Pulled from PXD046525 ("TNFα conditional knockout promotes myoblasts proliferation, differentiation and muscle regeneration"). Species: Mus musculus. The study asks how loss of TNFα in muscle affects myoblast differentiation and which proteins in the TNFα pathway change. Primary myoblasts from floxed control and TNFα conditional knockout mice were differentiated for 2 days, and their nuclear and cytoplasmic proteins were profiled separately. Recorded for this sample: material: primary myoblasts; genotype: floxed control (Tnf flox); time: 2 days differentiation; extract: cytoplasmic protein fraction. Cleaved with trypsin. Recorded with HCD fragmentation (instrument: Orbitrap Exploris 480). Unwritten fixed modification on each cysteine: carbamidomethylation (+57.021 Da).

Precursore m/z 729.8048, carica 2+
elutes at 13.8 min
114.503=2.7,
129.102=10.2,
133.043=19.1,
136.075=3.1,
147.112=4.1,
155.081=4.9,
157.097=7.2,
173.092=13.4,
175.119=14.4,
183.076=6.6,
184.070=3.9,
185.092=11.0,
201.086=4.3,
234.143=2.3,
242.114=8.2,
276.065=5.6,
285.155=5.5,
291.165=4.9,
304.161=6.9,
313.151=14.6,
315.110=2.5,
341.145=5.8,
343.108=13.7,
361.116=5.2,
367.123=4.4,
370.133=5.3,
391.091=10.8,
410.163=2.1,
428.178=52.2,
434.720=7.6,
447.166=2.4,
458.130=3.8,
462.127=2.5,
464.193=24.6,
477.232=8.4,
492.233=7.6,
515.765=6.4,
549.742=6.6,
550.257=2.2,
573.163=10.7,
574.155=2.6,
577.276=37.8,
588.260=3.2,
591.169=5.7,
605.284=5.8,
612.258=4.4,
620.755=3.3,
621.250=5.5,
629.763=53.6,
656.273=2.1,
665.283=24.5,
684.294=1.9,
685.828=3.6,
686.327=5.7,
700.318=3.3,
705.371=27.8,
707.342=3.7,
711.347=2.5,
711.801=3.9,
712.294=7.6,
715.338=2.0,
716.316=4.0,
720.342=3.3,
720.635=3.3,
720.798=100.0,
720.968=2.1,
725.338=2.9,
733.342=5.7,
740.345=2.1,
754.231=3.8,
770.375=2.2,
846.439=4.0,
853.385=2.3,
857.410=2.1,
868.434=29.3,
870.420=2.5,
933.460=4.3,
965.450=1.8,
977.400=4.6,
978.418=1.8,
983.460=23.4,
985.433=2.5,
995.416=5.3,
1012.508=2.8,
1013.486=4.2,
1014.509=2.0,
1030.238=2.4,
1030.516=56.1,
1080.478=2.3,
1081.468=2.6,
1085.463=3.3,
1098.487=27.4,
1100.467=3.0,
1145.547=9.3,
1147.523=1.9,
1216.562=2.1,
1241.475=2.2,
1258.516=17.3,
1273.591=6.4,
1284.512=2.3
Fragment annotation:
ion	m/z
y1+ +R	175.12
y2+ +E	304.16
y3+ +C	464.19
y4+ +L	577.28
y5+ +K	705.37
y6+ +Y	868.43
y6++	434.72
y7+ +D	983.46
y7++	492.23
y8+ +D	1098.49
y8++	549.74
y9+ +C	1258.52
y9++	629.76
y10++ +A	665.28
b2+ +EA	201.09
b3+ +C	361.12
b5+ +DD	591.17
b6+ +Y	754.23
b8+ +KL	995.42
y3-NH3+	447.17
y7-H2O+	965.45
y8-H2O+	1080.48
y8-NH3+	1081.47
y9-H2O++	620.76
y9-NH3++	621.25
y10-H2O++	656.27
b2-H2O+	183.08
b3-H2O+	343.11
b4-H2O+	458.13
b5-H2O+	573.16
b8-H2O+	977.40
a2+	173.09
precursor-H2O++	720.80
internal CD	276.07
internal CDD	391.09
internal ACDD	462.13
imm(C(cam))	133.04
imm(Y)	136.08
Putative IDs:
  EACDDYKLCER - 0.99
Elemental formula: C58H91N17O23S2
Calculated mass: 1457.5915 Da
Error: +2.4 ppm
Matched intensity: 60%
Cleavages seen: 10 of 10
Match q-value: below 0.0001
Protein match: Matrix Gla protein (Mgp, P19788)
Residues: 71-81
Stretches of unproven order: none